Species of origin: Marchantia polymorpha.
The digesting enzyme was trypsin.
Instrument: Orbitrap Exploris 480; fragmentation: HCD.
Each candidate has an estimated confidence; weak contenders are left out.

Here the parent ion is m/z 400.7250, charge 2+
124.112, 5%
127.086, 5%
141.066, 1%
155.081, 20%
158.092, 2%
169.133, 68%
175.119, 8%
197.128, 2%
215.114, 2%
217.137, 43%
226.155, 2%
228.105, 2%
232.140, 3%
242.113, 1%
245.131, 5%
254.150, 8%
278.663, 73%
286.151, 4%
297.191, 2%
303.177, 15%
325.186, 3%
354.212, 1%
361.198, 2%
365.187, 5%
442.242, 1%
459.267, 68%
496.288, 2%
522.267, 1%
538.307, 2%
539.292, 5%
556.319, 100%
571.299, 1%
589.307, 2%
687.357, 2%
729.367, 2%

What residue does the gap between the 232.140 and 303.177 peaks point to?
The step is 71.037; alanine (A) has residue mass 71.037 and matches it.

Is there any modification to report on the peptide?
No reportable modification.

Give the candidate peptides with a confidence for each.
LMPGVAGR
Probability: 0.99
Lower-ranked matches: -

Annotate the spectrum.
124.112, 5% ?
127.086, 5% internal PG-CO
141.066, 1% ?
155.081, 20% internal PG
158.092, 2% y1-NH3
169.133, 68% ?
175.119, 8% y1
197.128, 2% ?
215.114, 2% y2-NH3
217.137, 43% a2
226.155, 2% ?
228.105, 2% ?
232.140, 3% y2
242.113, 1% ?
245.131, 5% b2
254.150, 8% internal PGV
278.663, 73% y6++
286.151, 4% y3-NH3
297.191, 2% ?
303.177, 15% y3
325.186, 3% internal PGVA
354.212, 1% ?
361.198, 2% ?
365.187, 5% ?
442.242, 1% y5-NH3
459.267, 68% y5
496.288, 2% ?
522.267, 1% ?
538.307, 2% ?
539.292, 5% y6-NH3
556.319, 100% y6
571.299, 1% ?
589.307, 2% ?
687.357, 2% y7
729.367, 2% ?

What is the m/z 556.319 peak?
Peak at m/z 556.319, assigned y6: the last 6 residues (PGVAGR), charge 1+.